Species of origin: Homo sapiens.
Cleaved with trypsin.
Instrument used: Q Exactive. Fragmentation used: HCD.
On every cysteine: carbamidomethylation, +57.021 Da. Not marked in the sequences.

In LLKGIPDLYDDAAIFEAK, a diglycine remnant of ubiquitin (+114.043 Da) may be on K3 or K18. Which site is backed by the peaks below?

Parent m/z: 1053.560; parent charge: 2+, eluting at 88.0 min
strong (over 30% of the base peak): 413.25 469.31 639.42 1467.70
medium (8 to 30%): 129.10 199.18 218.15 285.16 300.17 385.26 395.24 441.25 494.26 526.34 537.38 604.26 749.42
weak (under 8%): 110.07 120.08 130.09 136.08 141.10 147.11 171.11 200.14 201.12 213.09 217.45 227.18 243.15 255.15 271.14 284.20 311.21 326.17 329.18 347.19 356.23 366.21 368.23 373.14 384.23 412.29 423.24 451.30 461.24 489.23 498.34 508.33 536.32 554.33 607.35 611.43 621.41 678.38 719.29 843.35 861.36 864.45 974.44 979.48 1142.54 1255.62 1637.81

Localized to K3: LLK[GG]GIPDLYDDAAIFEAK. The modification must be on K3, not on K18, to fit b3+ at 469.31, b5+ at 639.42 and y13+ at 1467.70.

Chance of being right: 0.99
Assigned peaks: {"F immonium": 120.08, "y1-H2O+": 129.10, "y1-NH3+": 130.09, "Y immonium": 136.08, "y1+": 147.11, "internal-GI": 171.11, "a2+": 199.18, "y2-H2O+": 200.14, "y2-NH3+": 201.12, "internal-PD": 213.09, "y2+": 218.15, "b2+": 227.18, "internal-K[GG]G": 300.17, "internal-IPD": 326.17, "y3-H2O+": 329.18, "y3+": 347.19, "internal-LK[GG]": 356.23, "internal-DDAA": 373.14, "internal-LK[GG]G": 413.25, "b3-H2O+": 451.30, "internal-AIFE": 461.24, "b3+": 469.31, "internal-PDLY": 489.23, "y4+": 494.26, "a4+": 498.34, "b4-H2O+": 508.33, "b4+": 526.34, "internal-PDLYD": 604.26, "y5+": 607.35, "a5+": 611.43, "b5-H2O+": 621.41, "b5+": 639.42, "y6+": 678.38, "internal-PDLYDD": 719.29, "y7+": 749.42, "y8+": 864.45, "y9+": 979.48, "y10+": 1142.54, "y11+": 1255.62, "y13+": 1467.70, "y15+": 1637.81}